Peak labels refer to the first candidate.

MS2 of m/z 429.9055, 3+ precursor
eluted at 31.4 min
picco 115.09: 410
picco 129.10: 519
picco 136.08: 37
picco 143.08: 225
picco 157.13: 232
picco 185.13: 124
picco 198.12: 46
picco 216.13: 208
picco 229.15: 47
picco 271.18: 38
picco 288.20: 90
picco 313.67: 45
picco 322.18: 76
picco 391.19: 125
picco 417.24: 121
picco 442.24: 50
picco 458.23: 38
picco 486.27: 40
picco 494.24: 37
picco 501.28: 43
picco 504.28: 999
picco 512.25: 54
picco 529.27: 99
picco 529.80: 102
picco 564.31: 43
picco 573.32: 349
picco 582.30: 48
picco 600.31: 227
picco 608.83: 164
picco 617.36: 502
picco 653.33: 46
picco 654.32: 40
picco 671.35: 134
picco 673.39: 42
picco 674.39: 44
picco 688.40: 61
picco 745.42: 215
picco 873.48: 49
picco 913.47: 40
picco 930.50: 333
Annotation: 288.20 (y2), 417.24 (y3), 504.28 (y4), 617.36 (y5), 688.40 (y6), 745.42 (y7), 873.48 (y8), 930.50 (y9), 529.80 (y10 2+), 573.32 (y11 2+), 608.83 (y12 2+), 143.08 (b2), 600.31 (b7), 671.35 (b8), 271.18 (y2-NH3), 486.27 (y4-H2O), 913.47 (y9-NH3), 564.31 (y11-H2O 2+), 582.30 (b7-H2O), 653.33 (b8-H2O), 654.32 (b8-NH3), 115.09 (a2), 157.13 (internal AL-CO), 185.13 (internal AL), 198.12 (internal SK-H2O), 216.13 (internal SK)
Proposed peptide: AASKGQGALSERL
P(correct): 99%
Next best: none close
Modifications: none; Molecular formula: C53H94N18O19; Mass error: +0.3 ppm; Cleavages seen: 11 of 12; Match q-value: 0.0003; From protein: Receptor expression-enhancing protein 1 (REEP1, Q9H902); Residues: 136-148; Termini: one end was not made by the enzyme

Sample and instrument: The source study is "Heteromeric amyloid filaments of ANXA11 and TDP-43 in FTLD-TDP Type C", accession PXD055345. This one is from Homo sapiens. The protease here was chymotrypsin. Instrument: Q Exactive Plus; fragmentation: HCD.